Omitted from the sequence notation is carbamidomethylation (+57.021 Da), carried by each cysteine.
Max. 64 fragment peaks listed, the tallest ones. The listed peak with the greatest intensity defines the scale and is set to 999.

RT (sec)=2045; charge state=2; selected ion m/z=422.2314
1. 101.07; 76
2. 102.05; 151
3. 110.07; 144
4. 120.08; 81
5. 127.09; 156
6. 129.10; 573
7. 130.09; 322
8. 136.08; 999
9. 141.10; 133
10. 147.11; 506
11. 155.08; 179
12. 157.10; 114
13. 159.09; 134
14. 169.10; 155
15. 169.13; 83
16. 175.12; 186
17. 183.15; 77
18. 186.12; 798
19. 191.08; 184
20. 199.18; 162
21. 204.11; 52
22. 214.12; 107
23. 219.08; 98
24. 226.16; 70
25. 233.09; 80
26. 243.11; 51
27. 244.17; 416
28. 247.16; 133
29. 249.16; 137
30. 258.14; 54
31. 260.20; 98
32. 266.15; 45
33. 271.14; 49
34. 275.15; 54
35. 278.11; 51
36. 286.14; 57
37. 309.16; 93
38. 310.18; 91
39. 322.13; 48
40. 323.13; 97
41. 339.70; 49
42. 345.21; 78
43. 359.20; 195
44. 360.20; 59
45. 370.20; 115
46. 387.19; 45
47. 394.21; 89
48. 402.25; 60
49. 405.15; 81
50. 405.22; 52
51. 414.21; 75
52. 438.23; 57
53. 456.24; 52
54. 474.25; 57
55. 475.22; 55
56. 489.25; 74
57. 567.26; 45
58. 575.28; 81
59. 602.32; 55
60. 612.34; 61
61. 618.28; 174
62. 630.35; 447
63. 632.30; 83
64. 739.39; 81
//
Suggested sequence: NVGVETPK
Confidence in the match: 99%
Molecular formula: C36H62N10O13 | Intensity explained: 40% | Bond coverage: 5 of 7 | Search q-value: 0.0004 | Protein match: acid phosphatase (101745576, A0A8R2AJB4) | Measured neutral mass: 842.448 Da
Identified fragments:
102.05	immonium E
129.10	y1-H2O+
130.09	y1-NH3+
147.11	y1+
186.12	a2+
214.12	b2+
226.16	y2-H2O+
244.17	y2+
286.14	int. GVE
345.21	y3+
387.19	int. GVET
456.24	y4-H2O+
474.25	y4+
612.34	y6-H2O+
630.35	y6+

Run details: The origin of the sample is Bombyx mori. The sample: material: whole animal; time: egg, freshly laid (white); stage: egg. Proteins were cut into peptides with trypsin. MS instrument: Orbitrap Exploris 480 | fragmentation: HCD.